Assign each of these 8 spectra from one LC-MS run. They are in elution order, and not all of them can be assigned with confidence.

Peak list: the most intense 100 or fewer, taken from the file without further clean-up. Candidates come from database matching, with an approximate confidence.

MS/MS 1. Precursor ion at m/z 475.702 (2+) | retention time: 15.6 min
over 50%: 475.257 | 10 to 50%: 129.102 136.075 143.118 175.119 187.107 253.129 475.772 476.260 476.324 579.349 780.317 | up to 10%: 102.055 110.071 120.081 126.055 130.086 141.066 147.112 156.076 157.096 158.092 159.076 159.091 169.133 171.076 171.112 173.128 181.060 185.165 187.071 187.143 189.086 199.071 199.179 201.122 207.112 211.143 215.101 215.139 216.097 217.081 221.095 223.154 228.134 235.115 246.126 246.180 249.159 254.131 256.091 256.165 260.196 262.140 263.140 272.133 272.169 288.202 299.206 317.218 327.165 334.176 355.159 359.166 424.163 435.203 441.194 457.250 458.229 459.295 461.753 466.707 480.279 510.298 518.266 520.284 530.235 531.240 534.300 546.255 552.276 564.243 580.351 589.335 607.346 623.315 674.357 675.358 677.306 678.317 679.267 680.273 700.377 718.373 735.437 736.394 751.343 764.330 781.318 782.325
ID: GESFYNPH [90%]
Monoisotopic mass: 949.3930 Da | Share of listed intensity explained: 14% | Cleavages seen: 5 of 7 | Order taken from the database: G1-E2, Y5-N6
Peak identities: Imm-E 102.055 | Imm-H 110.071 | Imm-F 120.081 | Imm-Y 136.075 | y1 156.076 | a2 159.076 | b2 187.071 | y2 253.129 | y2 iso1 254.131 | b3-H2O 256.091 | y4 530.235 | y4 iso1 531.240 | y5 677.306 | y6 764.330

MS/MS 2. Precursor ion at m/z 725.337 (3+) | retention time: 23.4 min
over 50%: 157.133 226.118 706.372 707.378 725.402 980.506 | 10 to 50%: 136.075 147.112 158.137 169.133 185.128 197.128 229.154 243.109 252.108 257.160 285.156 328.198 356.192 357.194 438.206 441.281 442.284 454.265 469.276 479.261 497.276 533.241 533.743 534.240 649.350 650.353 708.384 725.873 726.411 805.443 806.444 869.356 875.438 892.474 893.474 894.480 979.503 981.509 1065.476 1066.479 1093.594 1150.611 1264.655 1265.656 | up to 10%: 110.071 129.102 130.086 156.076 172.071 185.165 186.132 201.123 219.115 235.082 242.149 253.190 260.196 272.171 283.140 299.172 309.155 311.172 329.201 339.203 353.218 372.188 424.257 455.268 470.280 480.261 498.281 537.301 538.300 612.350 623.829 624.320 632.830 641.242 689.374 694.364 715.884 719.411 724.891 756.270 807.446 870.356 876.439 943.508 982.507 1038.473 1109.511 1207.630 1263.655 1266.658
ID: NHPGQIGNGYAPVLDC(+57.02)HTSH [90%]
Monoisotopic mass: 2172.9759 Da | Share of listed intensity explained: 13% | Cleavages seen: 9 of 19 | Order taken from the database: N1-H2, P3-G9, P12-V13, C16-T18
Peak identities: Imm-H 110.071 | Imm-Y 136.075 | y1 156.076 | b2-NH3 235.082 | y2 243.109 | b2 252.108 | b9^2+ 438.206 | y9^2+ 533.241 | y9^2+ iso1 533.743 | y9^2+ iso2 534.240 | y5 641.242 | y6 756.270 | y7 869.356 | y7 iso1 870.356 | b10 1038.473 | y9 1065.476 | y9 iso1 1066.479 | b11 1109.511

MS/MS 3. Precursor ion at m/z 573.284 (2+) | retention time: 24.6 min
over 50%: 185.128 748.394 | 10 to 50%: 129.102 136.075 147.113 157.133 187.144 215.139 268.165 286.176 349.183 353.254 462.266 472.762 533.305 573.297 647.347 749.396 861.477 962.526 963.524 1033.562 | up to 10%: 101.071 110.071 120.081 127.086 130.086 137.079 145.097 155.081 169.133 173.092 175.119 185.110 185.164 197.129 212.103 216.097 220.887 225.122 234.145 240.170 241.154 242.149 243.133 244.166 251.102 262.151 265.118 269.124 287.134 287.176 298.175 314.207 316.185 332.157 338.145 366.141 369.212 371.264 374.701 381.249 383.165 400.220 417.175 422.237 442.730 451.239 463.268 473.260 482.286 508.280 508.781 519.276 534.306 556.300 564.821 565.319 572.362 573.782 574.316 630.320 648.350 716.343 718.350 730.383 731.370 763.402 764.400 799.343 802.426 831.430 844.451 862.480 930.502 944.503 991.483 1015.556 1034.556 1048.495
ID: PGGGNPFGDISK [90%]
Monoisotopic mass: 1144.5513 Da | Share of listed intensity explained: 9% | Cleavages seen: 9 of 11 | Order taken from the database: P6-F7, G8-D9
Peak identities: Imm-F 120.081 | a2 127.086 | y1-H2O 129.102 | y1-NH3 130.086 | y1 147.113 | b2 155.081 | b3 212.103 | y2 234.145 | b4 269.124 | b5-NH3 366.141 | b5 383.165 | y5 519.276 | y7 763.402 | y7 iso1 764.400 | b9 799.343 | y10 991.483 | y11 1048.495

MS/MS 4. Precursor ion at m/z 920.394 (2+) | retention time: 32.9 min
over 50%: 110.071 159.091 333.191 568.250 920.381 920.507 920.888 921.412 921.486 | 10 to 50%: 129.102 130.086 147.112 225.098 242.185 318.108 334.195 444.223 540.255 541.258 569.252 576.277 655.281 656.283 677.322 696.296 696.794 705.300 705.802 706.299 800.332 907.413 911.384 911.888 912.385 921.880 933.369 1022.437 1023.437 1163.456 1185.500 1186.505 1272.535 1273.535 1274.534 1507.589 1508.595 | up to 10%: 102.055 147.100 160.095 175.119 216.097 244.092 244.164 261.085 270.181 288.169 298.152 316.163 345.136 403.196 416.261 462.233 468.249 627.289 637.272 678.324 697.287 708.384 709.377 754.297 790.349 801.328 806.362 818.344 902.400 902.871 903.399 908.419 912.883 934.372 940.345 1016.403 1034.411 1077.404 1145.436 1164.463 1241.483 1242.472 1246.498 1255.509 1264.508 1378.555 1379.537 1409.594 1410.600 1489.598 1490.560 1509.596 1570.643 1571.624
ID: YN(-17.03)GLHSYDTETNEWK [70%] / anything else [30%]
Peak identities: Imm-E 102.055 | Imm-H 110.071 | y1-H2O 129.102 | y1-NH3 130.086 | y1 147.112 | Imm-W 159.091 | Imm-W iso1 160.095 | internal-TN 216.097 | internal-HS 225.098 | internal-NE 244.092 | b2 261.085 | y2-NH3 316.163 | b3 318.108 | y2 333.191 | y2 iso1 334.195 | y3-H2O 444.223 | y3 462.233 | a5 540.255 | a5 iso1 541.258 | b5 568.250 | b5 iso1 569.252 | y4 576.277 | a6 627.289 | b6-H2O 637.272 | b6 655.281 | b6 iso1 656.283 | y5 677.322 | y5 iso1 678.324 | y11-H2O^2+ 696.296 | y11-H2O^2+ iso1 696.794 | y11^2+ 705.300 | y11^2+ iso1 705.802 | y11^2+ iso2 706.299 | b13^2+ 754.297 | y13^2+ 790.349 | b7-H2O 800.332 | b7-H2O iso1 801.328 | y6 806.362 | b7 818.344 | y7 907.413 | y7 iso1 908.419 | precursor-H2O^2+ 911.384 | precursor-H2O^2+ iso1 911.888 | precursor-H2O^2+ iso2 912.385 | precursor-H2O^2+ iso3 912.883 | b8 933.369 | b8 iso1 934.372 | b9-H2O 1016.403 | y8 1022.437 | y8 iso1 1023.437 | b9 1034.411 | b10 1163.456 | b10 iso1 1164.463 | y9 1185.500 | y9 iso1 1186.505 | b11-H2O 1246.498 | y10-NH3 1255.509 | b11 1264.508 | y10 1272.535 | y10 iso1 1273.535 | y10 iso2 1274.534 | b12 1378.555 | y11 1409.594 | y11 iso1 1410.600 | b13-NH3 1490.560 | b13 1507.589 | b13 iso1 1508.595 | b13 iso2 1509.596

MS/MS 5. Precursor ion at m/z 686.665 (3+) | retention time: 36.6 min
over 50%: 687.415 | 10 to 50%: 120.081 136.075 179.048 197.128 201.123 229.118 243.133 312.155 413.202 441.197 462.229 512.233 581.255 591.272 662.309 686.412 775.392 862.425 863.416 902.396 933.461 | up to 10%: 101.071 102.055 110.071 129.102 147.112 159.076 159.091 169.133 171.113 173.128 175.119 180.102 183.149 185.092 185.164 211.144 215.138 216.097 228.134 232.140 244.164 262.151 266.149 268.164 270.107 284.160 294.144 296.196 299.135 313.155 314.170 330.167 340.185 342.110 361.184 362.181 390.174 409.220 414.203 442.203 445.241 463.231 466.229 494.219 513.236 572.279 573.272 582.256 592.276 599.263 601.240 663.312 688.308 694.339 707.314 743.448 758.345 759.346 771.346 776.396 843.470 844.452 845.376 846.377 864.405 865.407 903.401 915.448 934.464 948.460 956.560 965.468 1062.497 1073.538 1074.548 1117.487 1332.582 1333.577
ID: DLTTPVVSGASQGSGEYFSR [99%]
Monoisotopic mass: 2056.9702 Da | Share of listed intensity explained: 25% | Cleavages seen: 11 of 19 | Order taken from the database: D1-L2, T4-V7, S8-A10, S11-Q12, G15-E16
Peak identities: Imm-Q 101.071 | Imm-E 102.055 | Imm-F 120.081 | Imm-Y 136.075 | y1 175.119 | a2 201.123 | internal-SGA 216.097 | b2 229.118 | y2 262.151 | internal-PVV 296.196 | b3-H2O 312.155 | b3-H2O iso1 313.155 | b3 330.167 | y3 409.220 | b4-H2O 413.202 | b4-H2O iso1 414.203 | y4 572.279 | y14-H2O^2+ 707.314 | y6 758.345 | y6 iso1 759.346 | y7 845.376 | y7 iso1 846.377 | y8 902.396 | y8 iso1 903.401 | y18^2+ 915.448 | y10 1117.487 | y13 1332.582 | y13 iso1 1333.577

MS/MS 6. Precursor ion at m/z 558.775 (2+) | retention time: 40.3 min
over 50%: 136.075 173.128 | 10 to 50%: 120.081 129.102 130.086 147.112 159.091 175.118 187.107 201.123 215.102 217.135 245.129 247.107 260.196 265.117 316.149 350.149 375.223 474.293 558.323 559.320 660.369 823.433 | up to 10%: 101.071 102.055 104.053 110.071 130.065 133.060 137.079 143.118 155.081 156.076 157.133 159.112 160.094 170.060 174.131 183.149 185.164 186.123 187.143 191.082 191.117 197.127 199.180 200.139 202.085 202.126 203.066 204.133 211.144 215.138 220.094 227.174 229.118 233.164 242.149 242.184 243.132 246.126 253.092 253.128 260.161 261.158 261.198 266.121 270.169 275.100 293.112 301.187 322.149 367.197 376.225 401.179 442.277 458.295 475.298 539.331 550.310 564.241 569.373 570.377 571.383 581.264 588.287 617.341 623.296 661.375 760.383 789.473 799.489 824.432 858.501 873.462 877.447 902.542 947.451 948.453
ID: EYYWVDIK as its M+1 isotope [99%]
Monoisotopic mass: 1114.5335 Da | Share of listed intensity explained: 39% | Cleavages seen: 6 of 7 | Order taken from the database: E1-Y2
Peak identities: a1 102.055 | y1-H2O 129.102 | y1-NH3 130.086 | Imm-Y 136.075 | Imm-Y iso1 137.079 | y1 147.112 | Imm-W 159.091 | Imm-W iso1 160.094 | y2-H2O 242.184 | y2 260.196 | y2 iso1 261.198 | a2 265.117 | a2 iso1 266.121 | b2-H2O 275.100 | b2 293.112 | y3 375.223 | y3 iso1 376.225 | internal-WVD 401.179 | y4 474.293 | y4 iso1 475.298 | internal-YWVD 564.241 | y5 660.369 | y5 iso1 661.375 | y6 823.433 | y6 iso1 824.432

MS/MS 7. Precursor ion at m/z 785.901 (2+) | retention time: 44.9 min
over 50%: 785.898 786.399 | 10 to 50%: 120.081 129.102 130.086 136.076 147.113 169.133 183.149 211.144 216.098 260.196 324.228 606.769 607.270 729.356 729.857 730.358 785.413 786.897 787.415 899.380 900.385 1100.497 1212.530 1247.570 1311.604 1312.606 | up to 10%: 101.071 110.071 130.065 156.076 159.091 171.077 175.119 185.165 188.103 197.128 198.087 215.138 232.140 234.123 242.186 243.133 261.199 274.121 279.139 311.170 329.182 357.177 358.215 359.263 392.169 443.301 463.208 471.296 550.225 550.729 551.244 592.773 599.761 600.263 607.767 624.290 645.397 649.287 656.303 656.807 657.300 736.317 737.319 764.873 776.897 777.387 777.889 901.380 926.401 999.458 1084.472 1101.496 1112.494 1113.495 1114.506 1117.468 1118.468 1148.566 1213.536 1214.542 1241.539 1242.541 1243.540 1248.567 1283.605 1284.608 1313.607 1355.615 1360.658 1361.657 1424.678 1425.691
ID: LPLFGC(+57.02)TDSAQVLK with a sodium ion in place of a proton (+21.982 Da) (unlocalised) [90%]
Peak identities: Imm-Q 101.071 | Imm-F 120.081 | y1-H2O 129.102 | y1-NH3 130.086 | y1 147.113 | a2 183.149 | b2 211.144 | y2-H2O 242.186 | y2 260.196 | y2 iso1 261.199 | b3 324.228 | internal-PLF 358.215 | y3 359.263 | a4 443.301 | b4 471.296 | y11^2+ 624.290 | y6 645.397 | y13^2+ 729.356 | y13^2+ iso1 729.857 | y13^2+ iso2 730.358 | precursor-H2O^2+ 776.897 | precursor-NH3^2+ 777.387 | precursor-NH3^2+ iso1 777.889 | precursor^2+ 785.898 | precursor^2+ iso1 786.399 | precursor^2+ iso2 786.897 | b8 926.401 | b10 1084.472 | y10 1100.497 | y10 iso1 1101.496 | b11 1212.530 | b11 iso1 1213.536 | b11 iso2 1214.542 | y11 1247.570 | y11 iso1 1248.567 | a12 1283.605 | a12 iso1 1284.608 | b12 1311.604 | b12 iso1 1312.606 | b12 iso2 1313.607 | y12 1360.658 | y12 iso1 1361.657 | b13 1424.678 | b13 iso1 1425.691

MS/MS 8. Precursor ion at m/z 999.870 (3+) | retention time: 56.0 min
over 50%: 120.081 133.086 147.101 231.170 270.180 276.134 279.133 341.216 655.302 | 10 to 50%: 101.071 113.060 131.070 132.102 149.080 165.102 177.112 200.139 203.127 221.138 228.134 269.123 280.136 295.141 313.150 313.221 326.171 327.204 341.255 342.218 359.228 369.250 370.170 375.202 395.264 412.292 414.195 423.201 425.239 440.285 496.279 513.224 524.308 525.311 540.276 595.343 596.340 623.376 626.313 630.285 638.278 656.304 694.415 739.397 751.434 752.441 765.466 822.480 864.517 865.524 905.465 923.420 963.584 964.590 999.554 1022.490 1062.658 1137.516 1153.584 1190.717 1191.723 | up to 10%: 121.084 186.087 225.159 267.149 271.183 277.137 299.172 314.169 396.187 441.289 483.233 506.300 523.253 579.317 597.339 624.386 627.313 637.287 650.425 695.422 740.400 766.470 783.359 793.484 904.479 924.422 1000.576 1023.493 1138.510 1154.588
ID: VGLVAPIDVVVQPGNTGLDPSQTSFFQVL [99%]
Monoisotopic mass: 2996.5859 Da | Share of listed intensity explained: 48% | Cleavages seen: 13 of 28 | Order taken from the database: V1-L3, P6-I7, D8-V9, P13-D19, P20-F25
Peak identities: Imm-Q 101.071 | Imm-F 120.081 | Imm-F iso1 121.084 | y1 132.102 | y2 231.170 | internal-PGN 269.123 | b3 270.180 | b3 iso1 271.183 | internal-PSQ-H2O 295.141 | internal-PSQ 313.150 | internal-DVV 314.169 | internal-PID 326.171 | internal-VVQ 327.204 | y3-H2O 341.216 | a4 341.255 | y3-H2O iso1 342.218 | y3 359.228 | b4 369.250 | internal-PGNT 370.170 | internal-FQV 375.202 | a5 412.292 | internal-PSQT 414.195 | internal-FFQ 423.201 | internal-PIDV 425.239 | b5 440.285 | b5 iso1 441.289 | y4 506.300 | internal-PIDVV 524.308 | internal-PIDVV iso1 525.311 | internal-PGNTGL 540.276 | internal-PIDVVV 623.376 | b7 650.425 | b9 864.517 | b9 iso1 865.524 | b10 963.584 | b10 iso1 964.590 | b11 1062.658 | y10 1153.584 | y10 iso1 1154.588 | b12 1190.717 | b12 iso1 1191.723

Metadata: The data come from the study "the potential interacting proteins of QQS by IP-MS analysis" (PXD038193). The sample was sourced from Arabidopsis thaliana. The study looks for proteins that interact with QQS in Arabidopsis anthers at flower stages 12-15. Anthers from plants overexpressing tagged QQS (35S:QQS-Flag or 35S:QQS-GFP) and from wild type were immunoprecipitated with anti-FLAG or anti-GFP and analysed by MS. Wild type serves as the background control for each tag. Experimental condition: material: anthers; time: flower stage 12-15; genotype: wild type; extract: anti-FLAG immunoprecipitation. Protease for the digest: trypsin. MS/MS on LTQ, fragmentation by HCD.